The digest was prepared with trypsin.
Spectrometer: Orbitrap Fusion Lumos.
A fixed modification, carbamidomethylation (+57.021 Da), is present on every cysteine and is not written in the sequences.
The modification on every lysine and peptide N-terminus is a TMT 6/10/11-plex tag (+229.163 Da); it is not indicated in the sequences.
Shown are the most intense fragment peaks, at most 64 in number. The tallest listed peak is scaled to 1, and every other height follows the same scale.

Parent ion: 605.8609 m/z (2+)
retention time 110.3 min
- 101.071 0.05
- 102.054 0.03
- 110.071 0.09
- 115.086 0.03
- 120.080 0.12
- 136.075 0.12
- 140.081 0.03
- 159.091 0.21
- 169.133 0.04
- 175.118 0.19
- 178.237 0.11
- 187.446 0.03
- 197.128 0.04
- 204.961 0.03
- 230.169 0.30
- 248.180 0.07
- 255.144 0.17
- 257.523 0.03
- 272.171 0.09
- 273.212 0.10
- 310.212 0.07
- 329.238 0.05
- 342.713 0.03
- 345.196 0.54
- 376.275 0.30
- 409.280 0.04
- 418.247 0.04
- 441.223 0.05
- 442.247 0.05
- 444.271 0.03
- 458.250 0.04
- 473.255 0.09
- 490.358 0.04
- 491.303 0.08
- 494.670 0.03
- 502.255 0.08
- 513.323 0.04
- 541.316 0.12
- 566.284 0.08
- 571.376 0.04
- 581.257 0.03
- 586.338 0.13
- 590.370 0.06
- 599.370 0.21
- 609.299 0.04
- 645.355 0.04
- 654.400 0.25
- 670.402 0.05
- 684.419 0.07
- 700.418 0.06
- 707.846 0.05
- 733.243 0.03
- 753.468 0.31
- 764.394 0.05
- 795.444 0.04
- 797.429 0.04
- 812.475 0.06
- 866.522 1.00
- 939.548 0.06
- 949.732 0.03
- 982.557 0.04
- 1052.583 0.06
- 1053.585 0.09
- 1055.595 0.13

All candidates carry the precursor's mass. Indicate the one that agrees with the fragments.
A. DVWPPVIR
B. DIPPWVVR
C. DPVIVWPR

C

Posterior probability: 99%
What each peak is: y1 175.12, y2 272.17, y3 458.25, y5 670.40, y7 866.52, b1 345.20, b2 442.25, b3 541.32, b4 654.40, b5 753.47, b6 939.55, y2-NH3 255.14, y3-NH3 441.22, a3 513.32, internal PV-CO 169.13, internal PV 197.13, internal PVI 310.21, internal PVIV 409.28, Imm-W 159.09, intact tag 230.17